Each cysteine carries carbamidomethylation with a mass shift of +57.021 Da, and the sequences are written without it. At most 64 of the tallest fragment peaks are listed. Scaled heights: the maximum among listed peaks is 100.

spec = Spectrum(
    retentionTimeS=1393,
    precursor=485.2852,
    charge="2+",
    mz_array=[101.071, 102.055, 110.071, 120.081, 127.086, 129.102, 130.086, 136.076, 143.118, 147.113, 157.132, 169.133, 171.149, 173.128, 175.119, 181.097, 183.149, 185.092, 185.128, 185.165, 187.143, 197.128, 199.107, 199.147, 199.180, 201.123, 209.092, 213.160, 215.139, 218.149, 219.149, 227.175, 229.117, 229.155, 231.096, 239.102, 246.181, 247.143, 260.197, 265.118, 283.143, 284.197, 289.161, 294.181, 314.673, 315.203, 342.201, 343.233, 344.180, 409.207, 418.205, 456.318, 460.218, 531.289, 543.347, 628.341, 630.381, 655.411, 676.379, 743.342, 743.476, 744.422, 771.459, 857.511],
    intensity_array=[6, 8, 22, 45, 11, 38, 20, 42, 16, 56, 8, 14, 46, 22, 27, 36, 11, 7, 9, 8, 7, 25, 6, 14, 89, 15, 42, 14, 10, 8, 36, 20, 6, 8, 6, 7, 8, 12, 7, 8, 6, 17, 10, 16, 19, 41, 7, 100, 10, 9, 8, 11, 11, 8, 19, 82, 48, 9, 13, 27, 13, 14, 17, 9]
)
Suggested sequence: EPLSSIPVK
P(correct): 0.99
Lower-ranked matches: none
Modified residues: none; Molecular formula: C44H76N10O14; Share of listed intensity explained: 28%; Observed mass: 968.556 Da
Fragment matches:
  147.113 y1
  246.181 y2
  343.233 y3
  456.318 y4
  543.347 y5
  630.381 y6
  129.102 y1-H2O
  130.086 y1-NH3
  229.155 y2-NH3
  209.092 b2-H2O
  409.207 b4-H2O
  102.055 a1
  199.107 a2

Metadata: Species of origin: Arabidopsis thaliana. Experimental condition: material: anthers; time: flower stage 12-15; genotype: wild type; extract: anti-FLAG immunoprecipitation. Proteolysis was carried out with trypsin. Spectra were acquired by HCD fragmentation; the instrument was LTQ.